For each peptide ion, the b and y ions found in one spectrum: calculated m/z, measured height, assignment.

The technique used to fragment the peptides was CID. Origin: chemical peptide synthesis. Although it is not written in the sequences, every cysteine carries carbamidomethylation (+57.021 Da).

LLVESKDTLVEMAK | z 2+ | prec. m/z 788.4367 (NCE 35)
227.175[3] = b2
326.244[2] = b3
349.190[6] = y3
393.224[1] = b7²⁺
396.220[1] = y7²⁺
453.734[1] = y8²⁺
455.286[3] = b4
478.233[7] = y4
500.290[1] = b9²⁺
517.781[1] = y9²⁺
542.318[3] = b5
549.824[1] = b10²⁺
561.297[8] = y10²⁺
577.301[6] = y5
614.345[4] = b11²⁺
625.818[6] = y11²⁺
670.413[3] = b6
675.353[100] = y12²⁺
679.865[2] = b12²⁺
690.385[4] = y6
715.384[2] = b13²⁺
731.895[8] = y13²⁺
791.433[2] = y7
886.488[3] = b8
906.460[27] = y8
999.572[4] = b9
1034.555[11] = y9
1098.641[7] = b10
1121.587[25] = y10
1227.683[7] = b11
1250.630[14] = y11
1349.698[22] = y12
1358.724[3] = b12
1429.761[3] = b13
1462.782[1] = y13

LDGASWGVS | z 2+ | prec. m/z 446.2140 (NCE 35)
205.118[5] = y2
229.118[7] = b2
262.140[20] = y3
286.140[2] = b3
357.177[12] = b4
444.209[1] = b5
535.251[3] = y5
606.288[1] = y6
630.288[53] = b6
663.310[7] = y7
687.310[23] = b7
778.337[1] = y8
786.378[100] = b8

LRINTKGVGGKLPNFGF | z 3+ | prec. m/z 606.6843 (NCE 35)
192.142[1] = b3²⁺
223.108[7] = y2
249.163[1] = b4²⁺
270.192[12] = b2
299.687[1] = b5²⁺
363.735[11] = b6²⁺
370.176[11] = y3
383.277[38] = b3
392.245[15] = b7²⁺
411.729[3] = y7²⁺
440.240[2] = y8²⁺
441.780[39] = b8²⁺
468.751[13] = y9²⁺
470.290[6] = b9²⁺
484.219[8] = y4
497.319[26] = b4
498.801[16] = b10²⁺
518.285[11] = y10²⁺
562.849[20] = b11²⁺
581.272[40] = y5
598.367[22] = b5
610.843[33] = y12²⁺
619.391[35] = b12²⁺
661.367[3] = y13²⁺
667.917[12] = b13²⁺
694.356[15] = y6
718.388[4] = y14²⁺
724.938[82] = b14²⁺
726.462[72] = b6
774.930[13] = y15²⁺
783.484[11] = b7
798.473[54] = b15²⁺
822.451[5] = y7
826.983[56] = b16²⁺
852.981[2] = y16²⁺
879.472[19] = y8
882.552[6] = b8
936.494[100] = y9
939.573[5] = b9
996.595[2] = b10
1035.562[11] = y10
1092.584[40] = y11
1124.690[1] = b11
1220.679[1] = y12
1237.774[1] = b12
1321.726[1] = y13

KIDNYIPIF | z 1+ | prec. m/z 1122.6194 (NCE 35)
357.213[2] = b3
376.223[3] = y3
471.256[3] = b4
489.307[6] = y4
634.320[5] = b5
652.370[1] = y5
747.404[100] = b6
766.413[1] = y6
844.456[4] = b7
881.440[1] = y7
957.540[36] = b8
994.524[1] = y8

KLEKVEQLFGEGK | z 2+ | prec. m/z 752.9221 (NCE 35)
242.186[4] = b2
325.679[3] = y6²⁺
333.177[6] = y3
364.221[1] = b6²⁺
371.229[22] = b3
389.708[1] = y7²⁺
390.198[35] = y4
428.250[1] = b7²⁺
454.230[1] = y8²⁺
499.324[29] = b4
503.764[1] = y9²⁺
537.267[43] = y5
558.327[3] = b9²⁺
567.811[9] = y10²⁺
598.392[28] = b5
632.333[35] = y11²⁺
650.351[32] = y6
651.359[21] = b11²⁺
679.869[19] = b12²⁺
688.875[66] = y12²⁺
727.435[34] = b6
778.409[31] = y7
855.493[19] = b7
907.452[100] = y8
968.578[38] = b8
1006.520[81] = y9
1115.646[47] = b9
1134.615[54] = y10
1172.667[11] = b10
1263.658[36] = y11
1301.710[46] = b11
1358.731[8] = b12
1376.742[20] = y12

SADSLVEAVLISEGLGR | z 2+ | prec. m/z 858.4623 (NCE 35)
274.103[1] = b3
345.224[5] = y3
361.135[1] = b4
402.246[20] = y4
422.748[1] = y8²⁺
472.282[1] = y9²⁺
474.219[3] = b5
531.289[35] = y5
572.322[1] = y11²⁺
573.288[6] = b6
618.321[100] = y6
678.398[1] = y13²⁺
702.330[5] = b7
731.405[56] = y7
773.368[14] = b8
779.428[1] = y15²⁺
844.489[51] = y8
872.436[17] = b9
943.557[23] = y9
985.520[44] = b10
1014.594[16] = y10
1098.604[70] = b11
1143.637[24] = y11
1185.636[30] = b12
1242.705[15] = y12
1314.679[4] = b13
1355.789[1] = y13
1371.700[10] = b14
1442.821[1] = y14
1484.784[29] = b15
1541.806[8] = b16
1557.848[1] = y15
1628.885[1] = y16